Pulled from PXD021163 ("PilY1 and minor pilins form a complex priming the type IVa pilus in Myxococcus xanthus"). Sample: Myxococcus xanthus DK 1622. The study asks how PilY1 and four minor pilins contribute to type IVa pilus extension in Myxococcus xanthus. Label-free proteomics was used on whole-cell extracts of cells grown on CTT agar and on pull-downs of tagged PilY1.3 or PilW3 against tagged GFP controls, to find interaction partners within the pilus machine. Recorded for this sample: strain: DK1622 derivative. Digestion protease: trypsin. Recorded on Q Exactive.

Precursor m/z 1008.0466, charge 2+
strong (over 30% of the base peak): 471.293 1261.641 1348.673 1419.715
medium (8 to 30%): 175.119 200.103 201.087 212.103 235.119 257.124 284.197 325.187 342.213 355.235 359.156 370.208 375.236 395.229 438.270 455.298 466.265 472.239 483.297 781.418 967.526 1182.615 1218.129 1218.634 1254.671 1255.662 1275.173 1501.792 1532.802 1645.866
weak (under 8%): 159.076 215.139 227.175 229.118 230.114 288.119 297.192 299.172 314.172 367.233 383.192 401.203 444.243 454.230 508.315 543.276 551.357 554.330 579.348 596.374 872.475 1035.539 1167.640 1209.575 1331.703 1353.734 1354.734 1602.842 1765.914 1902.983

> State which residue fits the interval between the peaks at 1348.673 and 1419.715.
A residue mass of 71.037, that of alanine (A), matches the observed gap of 71.042.

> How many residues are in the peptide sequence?
It has 20 residues.

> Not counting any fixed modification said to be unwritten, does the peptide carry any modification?
None to report.

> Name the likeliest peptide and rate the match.
AQGLLIASPEYNSSIPGGLK [99%]

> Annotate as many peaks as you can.
  471.293 y5
  872.475 y9
  1035.539 y10
  1261.641 y12
  1348.673 y13
  1419.715 y14
  1532.802 y15
  1645.866 y16
  200.103 b2
  257.124 b3
  370.208 b4
  483.297 b5
  596.374 b6
  466.265 b5-NH3
  579.348 b6-NH3
  342.213 a4
  455.298 a5
  159.076 internal-AS
  212.103 internal-PGG
  227.175 internal-LL
  284.197 internal-GLL
  299.172 internal-QGL
  325.187 internal-IPGG

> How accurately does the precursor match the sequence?
Calculated m/z 1008.0440 implies an error of +2.6 ppm.

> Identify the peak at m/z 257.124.
The annotation at m/z 257.124 is b3, which stands for the first 3 residues (AQG), charge 1+.

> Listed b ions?
b2, b3, b4, b5 and b6.